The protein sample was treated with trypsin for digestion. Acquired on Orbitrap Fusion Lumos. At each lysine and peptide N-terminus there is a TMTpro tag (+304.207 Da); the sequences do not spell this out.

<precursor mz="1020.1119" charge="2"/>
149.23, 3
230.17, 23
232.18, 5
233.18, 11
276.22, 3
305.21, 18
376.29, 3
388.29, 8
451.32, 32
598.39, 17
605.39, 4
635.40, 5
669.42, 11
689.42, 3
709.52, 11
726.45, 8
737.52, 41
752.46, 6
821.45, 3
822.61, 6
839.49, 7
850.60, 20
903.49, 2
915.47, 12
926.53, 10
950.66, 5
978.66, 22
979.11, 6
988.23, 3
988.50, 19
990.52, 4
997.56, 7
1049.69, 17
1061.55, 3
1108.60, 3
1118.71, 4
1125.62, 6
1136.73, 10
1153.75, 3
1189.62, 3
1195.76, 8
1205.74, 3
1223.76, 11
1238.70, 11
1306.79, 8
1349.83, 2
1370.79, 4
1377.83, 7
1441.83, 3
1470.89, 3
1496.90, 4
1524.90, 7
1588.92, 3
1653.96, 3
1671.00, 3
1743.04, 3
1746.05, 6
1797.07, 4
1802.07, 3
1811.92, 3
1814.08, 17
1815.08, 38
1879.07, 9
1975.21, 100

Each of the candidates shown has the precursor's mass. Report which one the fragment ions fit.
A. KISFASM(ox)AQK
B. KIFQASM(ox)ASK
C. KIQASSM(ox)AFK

The answer is C, KIQASSM(ox)AFK.

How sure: near certain
Fragment ions: {"737.52": "b1+", "451.32": "y1+", "978.66": "b3+", "850.60": "b2+", "305.21": "whole tag", "1049.69": "b4+", "598.39": "y2+", "1238.70": "y9-CH4SO+", "1223.76": "b6+", "669.42": "y3+", "709.52": "a1+", "1136.73": "b5+", "926.53": "y6-CH4SO+", "1306.79": "b7-CH4SO+", "1195.76": "a6+", "1524.90": "b9-CH4SO+", "997.56": "y7-CH4SO+", "839.49": "y5-CH4SO+", "1377.83": "b8-CH4SO+", "752.46": "y4-CH4SO+", "822.61": "a2+", "1125.62": "y8-CH4SO+", "950.66": "a3+", "990.52": "y6+", "1370.79": "b7+", "1118.71": "b5-H2O+", "1205.74": "b6-H2O+", "1441.83": "b8+", "1189.62": "y8+", "1061.55": "y7+", "903.49": "y5+"}